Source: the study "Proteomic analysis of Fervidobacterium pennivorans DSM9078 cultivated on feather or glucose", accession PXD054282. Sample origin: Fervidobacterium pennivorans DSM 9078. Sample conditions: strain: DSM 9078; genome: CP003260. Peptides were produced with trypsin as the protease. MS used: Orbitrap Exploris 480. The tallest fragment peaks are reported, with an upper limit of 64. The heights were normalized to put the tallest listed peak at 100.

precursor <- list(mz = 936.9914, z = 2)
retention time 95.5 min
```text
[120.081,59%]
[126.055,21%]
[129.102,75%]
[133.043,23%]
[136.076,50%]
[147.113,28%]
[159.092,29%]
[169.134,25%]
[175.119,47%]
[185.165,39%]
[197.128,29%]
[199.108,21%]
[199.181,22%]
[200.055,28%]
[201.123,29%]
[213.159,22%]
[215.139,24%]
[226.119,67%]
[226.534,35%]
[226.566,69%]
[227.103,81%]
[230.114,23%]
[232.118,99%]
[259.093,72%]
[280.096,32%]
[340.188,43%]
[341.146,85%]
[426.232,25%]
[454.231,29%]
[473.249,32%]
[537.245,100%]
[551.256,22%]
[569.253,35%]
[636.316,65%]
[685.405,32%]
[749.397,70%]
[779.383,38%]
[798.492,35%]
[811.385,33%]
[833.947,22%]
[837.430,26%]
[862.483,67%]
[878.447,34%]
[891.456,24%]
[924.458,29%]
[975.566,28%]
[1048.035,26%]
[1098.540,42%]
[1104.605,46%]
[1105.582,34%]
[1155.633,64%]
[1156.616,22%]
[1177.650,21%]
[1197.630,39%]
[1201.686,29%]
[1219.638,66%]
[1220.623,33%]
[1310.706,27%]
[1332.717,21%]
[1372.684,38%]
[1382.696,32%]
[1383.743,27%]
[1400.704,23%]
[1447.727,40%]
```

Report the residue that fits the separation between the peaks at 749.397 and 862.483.
That is a gap of 113.086, so it matches leucine or isoleucine (L/I) (residue mass 113.084).

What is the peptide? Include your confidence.
1) LSPQDIDEIILVGGM(ox)TR (firm, 99%)

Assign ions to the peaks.
175.119: y1
201.123: b2
341.146: int PQD
426.232: b4
454.231: int PQDI
473.249: y5-CH4SO
537.245: y5
569.253: int PQDID
636.316: y6
749.397: y7
862.483: y8
975.566: y9
1104.605: y10
1155.633: y11-CH4SO
1219.638: y11
1332.717: y12
1383.743: y13-CH4SO

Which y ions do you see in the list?
y1, y5, y6, y7, y8, y9, y10, y11 and y12.

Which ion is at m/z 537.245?
Ion: y5. m/z: 537.245. Corresponds to the last 5 residues (GGMTR), charge 1+.

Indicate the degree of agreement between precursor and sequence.
Using the theoretical m/z of 936.9904, one obtains an error of +1.1 ppm.

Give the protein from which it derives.
Chaperone protein DnaK (dnaK, H9UDN2), residues 305 to 321.